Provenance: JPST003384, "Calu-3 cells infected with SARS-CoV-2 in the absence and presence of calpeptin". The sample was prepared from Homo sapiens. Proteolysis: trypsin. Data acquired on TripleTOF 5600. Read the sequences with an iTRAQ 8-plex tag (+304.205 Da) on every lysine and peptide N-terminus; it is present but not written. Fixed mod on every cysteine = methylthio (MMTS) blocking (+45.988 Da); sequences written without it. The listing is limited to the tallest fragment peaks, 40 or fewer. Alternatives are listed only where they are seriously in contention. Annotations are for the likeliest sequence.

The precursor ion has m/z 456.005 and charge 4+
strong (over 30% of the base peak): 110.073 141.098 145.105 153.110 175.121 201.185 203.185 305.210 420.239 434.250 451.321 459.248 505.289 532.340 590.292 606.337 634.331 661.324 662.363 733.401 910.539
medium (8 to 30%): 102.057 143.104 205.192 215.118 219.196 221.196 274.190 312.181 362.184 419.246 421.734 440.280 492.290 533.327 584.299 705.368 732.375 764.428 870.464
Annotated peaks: 451.321 [y1 +K]; 420.239 [b1 +D]; 533.327 [b2 +L]; 662.363 [b3 +E]; 733.401 [b4 +A]; 870.464 [b5 +H]; 584.299 [b8-H2O++]; 102.057 [Imm-E]; 110.073 [Imm-H]; 305.210 [intact tag]
Likeliest peptide: DLEAHIDSANK - almost certain, 99%
Backbone bonds with an ion: 6 of 10
From protein: Myosin-9 (MYH9, P35579)
Protein's organism: Homo sapiens
Precursor neutral mass: 1819.991 Da
Residues the ladder does not order: I6-N10